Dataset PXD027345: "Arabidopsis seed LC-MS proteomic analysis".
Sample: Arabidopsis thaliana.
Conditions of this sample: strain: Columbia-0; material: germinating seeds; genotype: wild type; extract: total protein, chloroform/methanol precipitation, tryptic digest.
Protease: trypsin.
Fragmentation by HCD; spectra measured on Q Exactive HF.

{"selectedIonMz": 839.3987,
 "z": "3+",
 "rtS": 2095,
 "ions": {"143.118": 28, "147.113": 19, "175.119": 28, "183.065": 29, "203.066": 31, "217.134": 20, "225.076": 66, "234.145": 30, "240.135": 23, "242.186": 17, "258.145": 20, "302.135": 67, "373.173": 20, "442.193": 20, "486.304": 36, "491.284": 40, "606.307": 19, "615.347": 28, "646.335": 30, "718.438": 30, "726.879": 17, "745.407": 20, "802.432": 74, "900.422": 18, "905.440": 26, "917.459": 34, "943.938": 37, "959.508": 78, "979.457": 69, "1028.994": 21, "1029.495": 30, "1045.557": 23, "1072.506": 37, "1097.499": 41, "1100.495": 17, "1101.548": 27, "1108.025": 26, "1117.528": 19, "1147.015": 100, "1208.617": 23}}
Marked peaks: y1+ at 147.113, b2+ at 203.066, y2+ at 234.145, VAS-H2O internal at 240.135, VAS internal at 258.145, b3+ at 302.135, b4+ at 373.173, b5-H2O+ at 442.193, y5+ at 491.284, y6+ at 606.307, y8+ at 802.432, y16++ at 900.422, y9+ at 917.459, y17++ at 943.938, y18++ at 979.457, y19++ at 1028.994, y19++ M+1 at 1029.495, y10+ at 1045.557, y20++ at 1072.506, y21++ at 1108.025, y11+ at 1208.617
Call: SDVASVASADEFEYKDPVDGSISK
Chance of being right: 99%
Could also be: none
Mods: none | Elemental formula: C108H166N26O43 | Precursor error: +5.6 ppm | Bond coverage: 15 of 23 | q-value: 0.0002 | Neutral mass: 2515.174 Da | Order not shown by the fragments: S1-D2, A9-E13, P17-V18, G20-I22